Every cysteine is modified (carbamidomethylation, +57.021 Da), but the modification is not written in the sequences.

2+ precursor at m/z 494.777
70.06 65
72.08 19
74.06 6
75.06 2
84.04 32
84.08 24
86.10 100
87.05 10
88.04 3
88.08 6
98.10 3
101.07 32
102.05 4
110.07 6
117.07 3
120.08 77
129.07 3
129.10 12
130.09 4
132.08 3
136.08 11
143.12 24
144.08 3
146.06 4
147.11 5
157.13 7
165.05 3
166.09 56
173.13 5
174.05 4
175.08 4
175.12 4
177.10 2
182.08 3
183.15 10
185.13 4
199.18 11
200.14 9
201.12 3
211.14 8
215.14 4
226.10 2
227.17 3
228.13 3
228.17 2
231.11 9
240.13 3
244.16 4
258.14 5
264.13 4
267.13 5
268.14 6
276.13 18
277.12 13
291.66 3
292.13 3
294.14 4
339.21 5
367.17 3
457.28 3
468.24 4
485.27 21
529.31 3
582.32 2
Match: KENIPLQF
Estimated confidence: 98%
Molecular formula: C46H73N11O13
Backbone bonds with an ion: 5 of 7
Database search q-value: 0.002
Observed mass: 987.539 Da
Termini: one end was not made by the enzyme
Residues the ladder does not order: K1-E2, N3-I4
Peaks accounted for: 70.06 = Imm-P, 84.04 = Imm-E-H2O, 84.08 = Imm-K-NH3, 86.10 = Imm-L/I, 87.05 = Imm-N, 101.07 = Imm-Q, 102.05 = Imm-E, 120.08 = Imm-F, 166.09 = y1, 183.15 = IP-CO internal, 200.14 = NI-CO internal, 211.14 = IP internal, 228.13 = NI internal, 240.13 = b2-H2O, 258.14 = b2, 276.13 = y2-H2O, 277.12 = y2-NH3, 291.66 = b5 2+, 294.14 = y2, 457.28 = a4, 468.24 = b4-NH3, 485.27 = b4, 582.32 = b5

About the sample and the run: Enzyme: trypsin. The peptide ions were fragmented by HCD.